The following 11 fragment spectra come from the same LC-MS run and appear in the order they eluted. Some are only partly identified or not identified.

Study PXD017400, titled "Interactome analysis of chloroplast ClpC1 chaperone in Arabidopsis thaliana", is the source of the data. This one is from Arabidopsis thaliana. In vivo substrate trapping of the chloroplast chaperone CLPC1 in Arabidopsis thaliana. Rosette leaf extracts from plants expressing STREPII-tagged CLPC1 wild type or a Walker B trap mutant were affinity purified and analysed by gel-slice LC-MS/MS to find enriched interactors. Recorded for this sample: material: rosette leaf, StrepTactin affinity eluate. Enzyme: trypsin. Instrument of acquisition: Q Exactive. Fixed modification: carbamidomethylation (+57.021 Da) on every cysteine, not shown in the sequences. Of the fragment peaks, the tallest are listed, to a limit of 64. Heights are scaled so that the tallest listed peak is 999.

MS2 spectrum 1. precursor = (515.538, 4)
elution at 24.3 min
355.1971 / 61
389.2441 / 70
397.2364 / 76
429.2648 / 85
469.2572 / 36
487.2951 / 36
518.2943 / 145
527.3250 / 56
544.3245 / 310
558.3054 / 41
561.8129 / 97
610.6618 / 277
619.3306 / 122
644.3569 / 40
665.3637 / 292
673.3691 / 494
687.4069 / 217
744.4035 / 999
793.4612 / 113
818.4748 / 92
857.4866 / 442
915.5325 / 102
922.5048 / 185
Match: TKHKVDIDTVEKFETLR, probability 99%
Bonds covered: 9 of 16
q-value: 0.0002
Explained peaks:
389.2441,y3
518.2943,y4
665.3637,y5
793.4612,y6
397.2364,y6^2
922.5048,y7
561.8129,y9^2
619.3306,y10^2
610.6618,y15^3
355.1971,b6^2
469.2572,b8^2

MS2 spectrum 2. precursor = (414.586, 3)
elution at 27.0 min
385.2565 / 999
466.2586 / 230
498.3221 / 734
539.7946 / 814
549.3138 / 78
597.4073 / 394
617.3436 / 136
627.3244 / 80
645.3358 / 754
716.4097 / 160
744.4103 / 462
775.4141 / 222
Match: KGAPSGFVLPIR, probability 90%
Bonds covered: 3 of 11
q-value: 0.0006
Explained peaks:
385.2565,y3
597.4073,y5
645.3358,b7
744.4103,b8
627.3244,b7-H2O
617.3436,a7
716.4097,a8

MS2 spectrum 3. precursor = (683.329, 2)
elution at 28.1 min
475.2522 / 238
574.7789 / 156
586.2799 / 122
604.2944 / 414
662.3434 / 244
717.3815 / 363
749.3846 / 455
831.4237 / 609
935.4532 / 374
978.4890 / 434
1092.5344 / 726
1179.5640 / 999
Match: WSNFNLEEQAK, probability 99%
Bonds covered: 7 of 10
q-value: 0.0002
Explained peaks:
475.2522,y4
604.2944,y5
717.3815,y6
831.4237,y7
978.4890,y8
1092.5344,y9
1179.5640,y10
586.2799,y5-H2O

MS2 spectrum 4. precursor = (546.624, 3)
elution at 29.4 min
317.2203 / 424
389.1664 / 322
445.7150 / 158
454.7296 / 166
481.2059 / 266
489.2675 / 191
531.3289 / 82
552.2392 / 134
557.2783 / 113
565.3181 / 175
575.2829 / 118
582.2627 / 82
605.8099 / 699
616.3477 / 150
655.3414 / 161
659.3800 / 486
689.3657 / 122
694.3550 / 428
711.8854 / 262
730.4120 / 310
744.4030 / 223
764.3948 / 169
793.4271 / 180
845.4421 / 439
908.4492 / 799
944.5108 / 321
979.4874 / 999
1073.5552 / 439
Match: SQLVHEVDALGGDIGK, probability 99%
Bonds covered: 10 of 15
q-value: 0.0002
Explained peaks:
317.2203,y3
489.2675,y5
659.3800,y7
730.4120,y8
845.4421,y9
944.5108,y10
1073.5552,y11
605.8099,y12^2
655.3414,y13^2
711.8854,y14^2
565.3181,b5
694.3550,b6
793.4271,b7
908.4492,b8
454.7296,b8^2
979.4874,b9
481.2059,internal-HEVD

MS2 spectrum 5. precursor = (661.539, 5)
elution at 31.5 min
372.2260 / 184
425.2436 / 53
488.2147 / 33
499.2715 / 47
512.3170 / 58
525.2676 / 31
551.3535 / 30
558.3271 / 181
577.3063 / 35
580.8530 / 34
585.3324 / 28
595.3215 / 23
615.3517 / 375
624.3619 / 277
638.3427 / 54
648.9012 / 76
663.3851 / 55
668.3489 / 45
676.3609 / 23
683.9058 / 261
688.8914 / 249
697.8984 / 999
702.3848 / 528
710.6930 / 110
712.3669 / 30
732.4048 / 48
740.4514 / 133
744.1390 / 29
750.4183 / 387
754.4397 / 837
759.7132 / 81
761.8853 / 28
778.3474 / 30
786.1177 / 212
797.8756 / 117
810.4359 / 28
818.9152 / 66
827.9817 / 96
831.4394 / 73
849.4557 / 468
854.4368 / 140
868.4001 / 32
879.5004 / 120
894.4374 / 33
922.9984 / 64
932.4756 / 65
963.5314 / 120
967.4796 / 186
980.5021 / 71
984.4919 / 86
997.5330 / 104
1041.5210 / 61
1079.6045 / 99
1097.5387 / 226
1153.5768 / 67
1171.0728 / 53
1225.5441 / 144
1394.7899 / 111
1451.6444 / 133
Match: M(+15.99)LAGLLKPDDTEGPDREIPEFNVSYKPQK, probability 90%
Bonds covered: 8 of 28
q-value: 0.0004
Explained peaks:
372.2260,y3
663.3851,y5
750.4183,y6
425.2436,y7^2
963.5314,y8
615.3517,b6
984.4919,b18^2
1097.5387,b20^2
1171.0728,b21^2
732.4048,y6-H2O
551.3535,b6-CH4SO
1153.5768,b11-H2O
577.3063,b11-H2O^2
854.4368,b16-H2O^2
488.2147,internal-PEFN

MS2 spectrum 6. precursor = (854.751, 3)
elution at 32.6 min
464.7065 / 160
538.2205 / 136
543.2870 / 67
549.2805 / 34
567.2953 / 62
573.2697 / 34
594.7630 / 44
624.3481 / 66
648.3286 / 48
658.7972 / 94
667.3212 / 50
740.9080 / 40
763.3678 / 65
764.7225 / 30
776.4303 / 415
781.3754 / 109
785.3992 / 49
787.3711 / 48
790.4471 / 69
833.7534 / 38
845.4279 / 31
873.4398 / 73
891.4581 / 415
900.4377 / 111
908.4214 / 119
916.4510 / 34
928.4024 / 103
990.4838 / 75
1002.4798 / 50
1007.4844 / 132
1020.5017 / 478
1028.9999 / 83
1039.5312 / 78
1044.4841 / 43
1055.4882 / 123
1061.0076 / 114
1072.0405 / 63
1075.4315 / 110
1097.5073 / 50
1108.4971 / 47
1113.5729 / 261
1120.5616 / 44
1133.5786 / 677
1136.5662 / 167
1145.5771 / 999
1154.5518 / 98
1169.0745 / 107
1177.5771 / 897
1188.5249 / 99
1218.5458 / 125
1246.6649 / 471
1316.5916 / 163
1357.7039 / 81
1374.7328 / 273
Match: AHPDVFNM(+15.99)M(+15.99)LQILEDGRLTDSK, probability 99%
Bonds covered: 11 of 21
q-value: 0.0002
Explained peaks:
776.4303,y7
891.4581,y8
1020.5017,y9
1133.5786,y10
567.2953,y10^2
1246.6649,y11
1374.7328,y12
1177.5771,y20^2
667.3212,b6
781.3754,b7
928.4024,b8
464.7065,b8^2
1075.4315,b9
538.2205,b9^2
1188.5249,b10
594.7630,b10^2
1316.5916,b11
658.7972,b11^2
873.4398,y8-H2O
1002.4798,y9-H2O
1357.7039,y12-NH3
1145.5771,y20-CH4SO^2
1169.0745,y20-NH3^2
763.3678,b13-NH3^2
573.2697,internal-PDVFN

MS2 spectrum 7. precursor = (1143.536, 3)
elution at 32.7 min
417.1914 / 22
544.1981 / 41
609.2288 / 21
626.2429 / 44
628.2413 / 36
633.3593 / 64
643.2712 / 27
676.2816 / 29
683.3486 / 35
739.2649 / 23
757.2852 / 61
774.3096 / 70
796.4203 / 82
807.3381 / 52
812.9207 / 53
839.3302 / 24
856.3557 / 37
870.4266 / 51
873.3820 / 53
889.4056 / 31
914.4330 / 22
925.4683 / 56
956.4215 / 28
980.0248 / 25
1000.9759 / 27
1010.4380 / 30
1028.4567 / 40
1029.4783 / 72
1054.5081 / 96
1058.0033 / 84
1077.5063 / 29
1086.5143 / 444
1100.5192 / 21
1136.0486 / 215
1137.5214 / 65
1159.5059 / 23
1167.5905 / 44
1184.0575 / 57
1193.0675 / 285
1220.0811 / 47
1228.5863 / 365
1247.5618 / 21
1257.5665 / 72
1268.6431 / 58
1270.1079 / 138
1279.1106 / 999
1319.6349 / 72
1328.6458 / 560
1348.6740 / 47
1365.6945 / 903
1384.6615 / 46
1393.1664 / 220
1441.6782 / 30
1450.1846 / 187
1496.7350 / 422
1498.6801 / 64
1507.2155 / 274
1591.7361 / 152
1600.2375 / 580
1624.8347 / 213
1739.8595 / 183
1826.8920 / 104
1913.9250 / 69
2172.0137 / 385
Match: MVGENNEVTANVGGGSSSNKMPTLEEYGTNLTK, probability 90%
Bonds covered: 12 of 32
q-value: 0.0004
Explained peaks:
633.3593,y6
796.4203,y7
925.4683,y8
1054.5081,y9
1167.5905,y10
1268.6431,y11
1365.6945,y12
683.3486,y12^2
1496.7350,y13
1624.8347,y14
812.9207,y14^2
774.3096,b7
873.3820,b8
1159.5059,b11
1348.6740,y12-NH3
1077.5063,y21-NH3^2
1184.0575,y23-NH3^2
1270.1079,y25-NH3^2
1319.6349,y26-NH3^2
628.2413,b6-NH3
757.2852,b7-NH3
856.3557,b8-NH3
956.4215,b9-H2O
1498.6801,b16-H2O
1137.5214,precursor-H2O^3

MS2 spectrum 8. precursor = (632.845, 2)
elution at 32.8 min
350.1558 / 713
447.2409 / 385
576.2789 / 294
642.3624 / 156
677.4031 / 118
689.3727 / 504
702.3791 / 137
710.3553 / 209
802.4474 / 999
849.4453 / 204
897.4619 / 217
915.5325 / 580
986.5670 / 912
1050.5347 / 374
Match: MFAILLEHYK, probability 99%
Bonds covered: 6 of 9
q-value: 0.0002
Explained peaks:
447.2409,y3
576.2789,y4
689.3727,y5
802.4474,y6
915.5325,y7
986.5670,y8
350.1558,b3

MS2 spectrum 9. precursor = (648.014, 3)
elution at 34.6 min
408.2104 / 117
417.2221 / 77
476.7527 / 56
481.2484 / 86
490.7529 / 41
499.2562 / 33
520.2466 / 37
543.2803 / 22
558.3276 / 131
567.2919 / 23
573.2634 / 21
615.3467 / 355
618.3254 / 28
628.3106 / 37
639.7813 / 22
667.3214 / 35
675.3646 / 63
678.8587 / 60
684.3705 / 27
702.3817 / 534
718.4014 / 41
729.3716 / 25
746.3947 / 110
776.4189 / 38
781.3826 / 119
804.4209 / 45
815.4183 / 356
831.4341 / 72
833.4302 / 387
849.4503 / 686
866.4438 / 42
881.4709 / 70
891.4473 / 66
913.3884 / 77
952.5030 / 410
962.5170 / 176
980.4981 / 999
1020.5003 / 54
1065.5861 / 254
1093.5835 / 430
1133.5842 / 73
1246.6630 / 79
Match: M(+15.99)LKVSSNGFLFEERLR, probability 80%
Explained peaks:
684.3705,y11^2
776.4189,b7
833.4302,b8
417.2221,b8^2
980.4981,b9
490.7529,b9^2
1093.5835,b10
675.3646,y11-H2O^2
815.4183,b8-H2O
408.2104,b8-H2O^2
952.5030,a9
1065.5861,a10

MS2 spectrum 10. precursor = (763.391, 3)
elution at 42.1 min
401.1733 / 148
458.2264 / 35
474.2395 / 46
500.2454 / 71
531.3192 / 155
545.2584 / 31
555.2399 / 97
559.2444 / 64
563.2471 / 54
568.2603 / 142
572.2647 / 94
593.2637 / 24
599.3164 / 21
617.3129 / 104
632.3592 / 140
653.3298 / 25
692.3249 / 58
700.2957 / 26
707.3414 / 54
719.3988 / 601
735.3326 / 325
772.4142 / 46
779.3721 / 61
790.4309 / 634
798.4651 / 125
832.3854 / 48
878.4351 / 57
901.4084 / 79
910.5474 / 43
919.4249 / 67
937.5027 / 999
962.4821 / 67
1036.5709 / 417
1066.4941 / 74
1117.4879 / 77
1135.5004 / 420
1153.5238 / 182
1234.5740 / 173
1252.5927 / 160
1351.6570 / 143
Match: TAGDLNYPSFSVVFASTGEVVK, probability 99%
Bonds covered: 13 of 21
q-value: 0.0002
Explained peaks:
531.3192,y5
632.3592,y6
719.3988,y7
790.4309,y8
937.5027,y9
1036.5709,y10
458.2264,b5
572.2647,b6
735.3326,b7
832.3854,b8
919.4249,b9
1066.4941,b10
1153.5238,b11
1252.5927,b12
1351.6570,b13
772.4142,y8-H2O
555.2399,b6-NH3
901.4084,b9-H2O
1135.5004,b11-H2O
1234.5740,b12-H2O
707.3414,a7

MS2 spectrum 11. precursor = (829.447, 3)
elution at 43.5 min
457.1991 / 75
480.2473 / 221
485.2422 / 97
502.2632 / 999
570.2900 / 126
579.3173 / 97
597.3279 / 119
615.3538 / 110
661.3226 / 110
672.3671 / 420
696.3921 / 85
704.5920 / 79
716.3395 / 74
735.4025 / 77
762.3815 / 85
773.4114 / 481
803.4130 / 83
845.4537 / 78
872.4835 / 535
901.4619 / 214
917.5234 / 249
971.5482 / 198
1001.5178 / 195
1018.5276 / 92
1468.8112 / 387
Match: NLDNLYSVVPGELTVVTGIPNSGK, probability 90%
Bonds covered: 9 of 23
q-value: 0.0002
Explained peaks:
502.2632,y5
615.3538,y6
672.3671,y7
773.4114,y8
872.4835,y9
971.5482,y10
1468.8112,y15
457.1991,b4
570.2900,b5
1018.5276,b9
485.2422,y5-NH3
597.3279,y6-H2O